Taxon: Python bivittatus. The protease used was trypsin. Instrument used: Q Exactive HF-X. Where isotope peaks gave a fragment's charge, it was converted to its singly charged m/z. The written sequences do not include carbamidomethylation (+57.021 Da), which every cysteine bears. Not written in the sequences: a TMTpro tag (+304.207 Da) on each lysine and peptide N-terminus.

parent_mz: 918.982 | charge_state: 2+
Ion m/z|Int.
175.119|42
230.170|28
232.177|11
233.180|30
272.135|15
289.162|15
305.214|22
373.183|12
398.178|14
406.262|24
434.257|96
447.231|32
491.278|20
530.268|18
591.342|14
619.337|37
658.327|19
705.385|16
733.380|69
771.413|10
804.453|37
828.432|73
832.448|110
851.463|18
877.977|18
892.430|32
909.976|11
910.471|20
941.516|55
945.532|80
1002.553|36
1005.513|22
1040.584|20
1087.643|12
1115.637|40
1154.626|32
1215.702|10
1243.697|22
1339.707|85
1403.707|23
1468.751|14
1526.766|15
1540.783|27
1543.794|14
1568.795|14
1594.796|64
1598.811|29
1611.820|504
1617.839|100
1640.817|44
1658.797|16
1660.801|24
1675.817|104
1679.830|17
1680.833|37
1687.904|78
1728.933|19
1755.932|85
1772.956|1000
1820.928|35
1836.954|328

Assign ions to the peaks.
- y1, 175.12
- y2, 289.16
- y4, 447.23
- y8, 892.43
- y9, 1005.51
- y13, 1403.71
- b1, 434.26
- b2, 491.28
- b3, 619.34
- b4, 733.38
- b5, 832.45
- b6, 945.53
- b7, 1002.55
- b8, 1115.64
- b9, 1243.70
- y2-NH3, 272.14
- y3-NH3, 373.18
- y5-CH4SO, 530.27
- y6-CH4SO, 658.33
- y7-CH4SO, 771.41
- y8-CH4SO, 828.43
- y9-CH4SO, 941.52
- y10-CH4SO, 1040.58
- y11-CH4SO, 1154.63
- y13-CH4SO, 1339.71
- a1, 406.26
- a3, 591.34
- a4, 705.39
- a5, 804.45
- a8, 1087.64
- a9, 1215.70
- precursor-H2O++, 909.98
- precursor-NH3++, 910.47
- precursor, 1836.95
- intact tag, 305.21

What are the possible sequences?
EGQNVIGLQM(ox)GTNR
Estimated probability: 0.99
Other possibilities: none